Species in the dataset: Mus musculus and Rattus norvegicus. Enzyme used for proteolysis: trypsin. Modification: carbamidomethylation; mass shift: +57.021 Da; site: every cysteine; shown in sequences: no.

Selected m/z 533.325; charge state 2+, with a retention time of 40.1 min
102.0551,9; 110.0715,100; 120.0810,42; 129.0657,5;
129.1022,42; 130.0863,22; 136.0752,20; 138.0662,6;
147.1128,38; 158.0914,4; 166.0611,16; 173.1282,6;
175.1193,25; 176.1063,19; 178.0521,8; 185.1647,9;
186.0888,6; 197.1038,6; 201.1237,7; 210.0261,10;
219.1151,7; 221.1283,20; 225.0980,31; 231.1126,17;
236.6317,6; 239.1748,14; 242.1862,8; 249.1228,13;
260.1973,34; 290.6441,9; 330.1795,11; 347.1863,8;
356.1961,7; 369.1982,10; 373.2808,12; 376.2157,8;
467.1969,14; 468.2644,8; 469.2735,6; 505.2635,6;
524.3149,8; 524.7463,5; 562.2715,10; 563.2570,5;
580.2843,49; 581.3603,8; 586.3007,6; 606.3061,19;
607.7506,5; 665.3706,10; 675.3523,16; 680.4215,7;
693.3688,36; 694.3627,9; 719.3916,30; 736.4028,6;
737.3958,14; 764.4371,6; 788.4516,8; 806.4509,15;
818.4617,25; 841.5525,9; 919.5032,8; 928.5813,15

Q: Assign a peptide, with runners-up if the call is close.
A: HSAGNLIILK - confident, 99%

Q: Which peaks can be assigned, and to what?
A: 147.1128 [y1]; 260.1973 [y2]; 373.2808 [y3]; 841.5525 [y8]; 928.5813 [y9]; 225.0980 [b2]; 467.1969 [b5]; 580.2843 [b6]; 290.6441 [b6(2+)]; 693.3688 [b7]; 347.1863 [b7(2+)]; 806.4509 [b8]; 129.1022 [y1-H2O]; 130.0863 [y1-NH3]; 242.1862 [y2-H2O]; 562.2715 [b6-H2O]; 563.2570 [b6-NH3]; 675.3523 [b7-H2O]; 197.1038 [a2]; 665.3706 [a7]; 524.3149 [precursor-H2O(2+)]; 129.0657 [internal AG]; 110.0715 [imm(H)]

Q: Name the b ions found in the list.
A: b2, b5, b6, b7 and b8.